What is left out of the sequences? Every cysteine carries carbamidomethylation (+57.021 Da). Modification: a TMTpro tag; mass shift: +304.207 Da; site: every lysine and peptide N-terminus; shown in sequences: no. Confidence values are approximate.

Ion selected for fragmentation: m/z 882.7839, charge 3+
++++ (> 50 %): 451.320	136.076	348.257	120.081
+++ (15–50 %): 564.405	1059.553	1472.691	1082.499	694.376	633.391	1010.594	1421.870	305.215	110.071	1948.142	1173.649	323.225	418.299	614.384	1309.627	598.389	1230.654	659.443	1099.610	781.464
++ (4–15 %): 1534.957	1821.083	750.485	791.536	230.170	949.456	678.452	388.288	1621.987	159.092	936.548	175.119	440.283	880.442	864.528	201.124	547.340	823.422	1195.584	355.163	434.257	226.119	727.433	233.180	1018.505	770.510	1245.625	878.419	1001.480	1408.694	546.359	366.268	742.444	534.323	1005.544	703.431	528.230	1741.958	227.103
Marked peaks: 451.320 (y1 +K) | 564.405 (y2 +I) | 750.485 (y3 +W) | 864.528 (y4 +N) | 434.257 (b1 +E) | 547.340 (b2 +L) | 694.376 (b3 +M(+15.99)) | 823.422 (b4 +E) | 880.442 (b5 +G) | 1082.499 (b7 +SD) | 1195.584 (b8 +L) | 1309.627 (b9 +N) | 1472.691 (b10 +Y) | 949.456 (b6-H2O) | 1018.505 (b7-CH4SO) | 1245.625 (b9-CH4SO) | 1408.694 (b10-CH4SO) | 120.081 (immonium F) | 136.076 (immonium Y) | 159.092 (immonium W) | 305.215 (cleaved tag)
Match: ELM(+15.99)EGSDLNYYFNWIK
Reliability: confident, 99%
Mods: oxidation on M3; Chemical formula: C110[13C]14H182N22[15N]4O35S; Mass error: -1.3 ppm; Matched intensity: 46%; Bonds covered: 13 of 15; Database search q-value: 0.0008; Organism: Rattus norvegicus

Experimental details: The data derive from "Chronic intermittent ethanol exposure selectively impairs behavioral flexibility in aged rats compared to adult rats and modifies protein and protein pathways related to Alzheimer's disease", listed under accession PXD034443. organism=Rattus norvegicus. Conditions of this sample: material: hippocampus; time: aged (70 weeks old at start); tmt mix: ethanol gavage and water gavage rats; fraction: 6. Digestion was done with trypsin. These spectra were measured on Q Exactive HF.